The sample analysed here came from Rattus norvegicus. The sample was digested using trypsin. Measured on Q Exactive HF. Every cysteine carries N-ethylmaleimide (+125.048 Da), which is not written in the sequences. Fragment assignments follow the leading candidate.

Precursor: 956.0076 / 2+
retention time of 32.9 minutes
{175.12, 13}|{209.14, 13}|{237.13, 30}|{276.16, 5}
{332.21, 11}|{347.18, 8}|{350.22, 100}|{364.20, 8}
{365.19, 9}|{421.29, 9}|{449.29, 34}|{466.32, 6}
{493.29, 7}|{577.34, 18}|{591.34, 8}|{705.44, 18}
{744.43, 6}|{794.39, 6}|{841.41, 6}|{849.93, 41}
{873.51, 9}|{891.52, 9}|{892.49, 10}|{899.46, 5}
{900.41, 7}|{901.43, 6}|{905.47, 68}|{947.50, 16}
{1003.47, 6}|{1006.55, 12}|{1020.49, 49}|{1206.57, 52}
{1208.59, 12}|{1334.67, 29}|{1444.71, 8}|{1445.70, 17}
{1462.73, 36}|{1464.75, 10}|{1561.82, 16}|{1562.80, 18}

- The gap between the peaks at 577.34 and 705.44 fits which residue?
  The observed gap, 128.10, agrees with the residue mass of lysine (K), 128.09.

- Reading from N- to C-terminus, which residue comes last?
  Arginine [R].

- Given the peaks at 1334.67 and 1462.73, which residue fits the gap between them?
  The spacing of 128.06 matches glutamine (Q), whose residue mass is 128.06.

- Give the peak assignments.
  - y1, 175.12
- y2, 276.16
- y5, 591.34
- y8, 905.47
- y9, 1020.49
- y10, 1206.57
- y11, 1334.67
- y12, 1462.73
- y14^2, 849.93
- y15^2, 899.46
- b3, 350.22
- b4, 449.29
- b5, 577.34
- b6, 705.44
- b7, 891.52
- b8, 1006.55
- y9-NH3, 1003.47
- y12-H2O, 1444.71
- y12-NH3, 1445.70
- y14-NH3^2, 841.41
- b3-H2O, 332.21
- b7-H2O, 873.51
- a4, 421.29
- parent-NH3^2, 947.50
- internal VH-CO, 209.14
- internal VH, 237.13
- internal HVQ, 365.19
- internal HVQK, 493.29

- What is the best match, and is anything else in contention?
  - LVHVQKWDGQETTLTR (99%)

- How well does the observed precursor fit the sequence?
  Against the calculated m/z of 956.0078, the error is -0.2 ppm.

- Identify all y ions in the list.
  y1, y2, y5, y8, y9, y10, y11, y12, y14 and y15.

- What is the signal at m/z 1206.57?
  The identity of the m/z 1206.57 peak is y10: the last 10 residues (WDGQETTLTR), charge 1+.

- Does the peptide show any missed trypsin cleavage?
  The enzyme failed to cut after K6, giving a count of 1.